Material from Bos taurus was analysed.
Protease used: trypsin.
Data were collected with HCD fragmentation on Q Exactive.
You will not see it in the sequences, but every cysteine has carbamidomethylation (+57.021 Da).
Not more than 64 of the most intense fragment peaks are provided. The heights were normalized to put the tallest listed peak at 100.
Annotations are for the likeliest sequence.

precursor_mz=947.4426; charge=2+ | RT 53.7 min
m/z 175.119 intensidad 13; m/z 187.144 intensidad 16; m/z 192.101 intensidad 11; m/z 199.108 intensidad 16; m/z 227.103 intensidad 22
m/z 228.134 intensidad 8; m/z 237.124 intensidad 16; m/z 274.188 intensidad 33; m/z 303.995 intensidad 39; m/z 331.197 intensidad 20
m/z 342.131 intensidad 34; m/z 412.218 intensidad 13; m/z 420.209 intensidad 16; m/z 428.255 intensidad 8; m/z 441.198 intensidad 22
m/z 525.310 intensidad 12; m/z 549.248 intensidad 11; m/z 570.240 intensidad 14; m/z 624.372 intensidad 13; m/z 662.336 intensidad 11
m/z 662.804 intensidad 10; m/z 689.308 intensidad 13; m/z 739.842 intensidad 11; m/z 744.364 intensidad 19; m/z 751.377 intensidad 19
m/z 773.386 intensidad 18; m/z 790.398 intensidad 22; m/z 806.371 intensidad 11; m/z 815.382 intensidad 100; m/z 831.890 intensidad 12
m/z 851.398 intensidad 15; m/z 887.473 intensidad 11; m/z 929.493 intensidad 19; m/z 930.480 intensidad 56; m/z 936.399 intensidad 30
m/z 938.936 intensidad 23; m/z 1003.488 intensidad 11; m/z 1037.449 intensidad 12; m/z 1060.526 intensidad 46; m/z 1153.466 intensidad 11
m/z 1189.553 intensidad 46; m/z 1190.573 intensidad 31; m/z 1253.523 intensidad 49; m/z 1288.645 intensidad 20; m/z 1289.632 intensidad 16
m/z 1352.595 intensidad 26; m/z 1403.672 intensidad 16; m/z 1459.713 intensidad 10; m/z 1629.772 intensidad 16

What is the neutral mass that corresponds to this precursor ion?
Take the m/z, subtract 1.00728, multiply what remains by 2, and you get 1892.871 Da.

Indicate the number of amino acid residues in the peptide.
17 residues.

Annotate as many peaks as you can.
* 420.21 = y4
* 549.25 = y5
* 662.34 = y6
* 790.40 = y7
* 1003.49 = y9
* 1060.53 = y10
* 1189.55 = y11
* 1288.65 = y12
* 1403.67 = y13
* 1629.77 = y15
* 815.38 = y15++
* 806.37 = y15-H2O++
* 237.12 = a2
* 938.94 = p-NH3++
* 342.13 = internal PED
* 441.20 = internal PEDV
* 570.24 = internal PEDVE

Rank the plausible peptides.
1. YTPEDVEGNVQLETGDK (99%)

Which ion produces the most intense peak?
m/z: 815.382 | Ion: y15++ | Description: the last 15 residues (PEDVEGNVQLETGDK), charge 2+

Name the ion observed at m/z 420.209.
The peak at m/z 420.209 is the ion y4, which here means the last 4 residues (TGDK), charge 1+.

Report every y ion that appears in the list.
y4, y5, y6, y7, y9, y10, y11, y12, y13 and y15.

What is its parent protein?
Cold shock domain-containing protein E1 (CSDE1, A0A3Q1ML77), residues 187 to 203.